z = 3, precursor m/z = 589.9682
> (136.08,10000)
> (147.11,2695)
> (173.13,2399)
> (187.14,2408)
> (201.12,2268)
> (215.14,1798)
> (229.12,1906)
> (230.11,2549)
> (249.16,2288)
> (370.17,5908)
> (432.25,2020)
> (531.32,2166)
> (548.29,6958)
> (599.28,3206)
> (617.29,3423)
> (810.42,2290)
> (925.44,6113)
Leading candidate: TQSAQTILDYVC[Carbamidomethyl]QLK
Probability: 0.90
Modifications: carbamidomethylation on C12 | Elemental formula: C76H126N20O26S | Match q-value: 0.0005 | Protein match: FERM domain-containing protein (frm-4, H2KYZ7) | Protein positions: 48-62 | Taxon: Caenorhabditis elegans | Observed mass: 1766.883 Da
Peak assignments:
  136.08 immonium Y
  147.11 y1
  187.14 int TI-CO
  201.12 int LD-CO
  215.14 int TI
  229.12 int LD
  230.11 b2
  370.17 b4-H2O
  548.29 y4
  599.28 b6-H2O
  617.29 b6
  810.42 y6
  925.44 y7

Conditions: Material from Caenorhabditis elegans was analysed. The peptides result from digestion with trypsin. Recorded with HCD fragmentation (instrument: Q Exactive HF).